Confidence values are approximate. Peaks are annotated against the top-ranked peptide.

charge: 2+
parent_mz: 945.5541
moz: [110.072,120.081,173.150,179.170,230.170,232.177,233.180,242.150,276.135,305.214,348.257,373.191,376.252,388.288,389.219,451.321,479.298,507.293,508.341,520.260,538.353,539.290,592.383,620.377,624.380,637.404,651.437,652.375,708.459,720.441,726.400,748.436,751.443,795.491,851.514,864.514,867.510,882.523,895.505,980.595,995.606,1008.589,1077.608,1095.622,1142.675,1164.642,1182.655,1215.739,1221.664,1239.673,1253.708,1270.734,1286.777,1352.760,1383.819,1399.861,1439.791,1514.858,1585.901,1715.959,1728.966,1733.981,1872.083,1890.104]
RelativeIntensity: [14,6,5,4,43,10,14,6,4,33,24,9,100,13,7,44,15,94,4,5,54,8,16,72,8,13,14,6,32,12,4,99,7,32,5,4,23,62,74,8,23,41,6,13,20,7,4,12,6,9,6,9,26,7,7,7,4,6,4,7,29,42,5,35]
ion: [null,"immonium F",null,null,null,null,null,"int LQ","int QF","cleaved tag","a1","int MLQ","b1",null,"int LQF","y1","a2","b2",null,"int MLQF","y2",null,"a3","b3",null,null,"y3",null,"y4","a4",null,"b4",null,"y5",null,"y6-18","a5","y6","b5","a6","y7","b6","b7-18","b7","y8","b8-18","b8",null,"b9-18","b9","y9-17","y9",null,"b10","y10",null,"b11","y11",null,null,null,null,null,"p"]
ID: (+304.21)-AMLQFISSGLSK(+304.21)
Estimated confidence: 99%
PTMs: a TMTpro tag on the N-terminus and a TMTpro tag on K12
Formula: C73[13C]14H146N16[15N]4O23S
Theoretical neutral mass: 1889.0942 Da
Mass error: -0.3 ppm
Share of listed intensity explained: 79%
Cleavages seen: 11 of 11
Taxon: Homo sapiens
Precursor neutral mass: 1889.094 Da
Cleavage: one end was not made by the enzyme
Order not shown by the fragments: none

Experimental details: The analysed material came from Homo sapiens. Enzyme: trypsin. Spectra were acquired on Q Exactive HF-X. These are deconvoluted peaks, so an ion of higher charge, the precursor included, can appear at its 1+ m/z.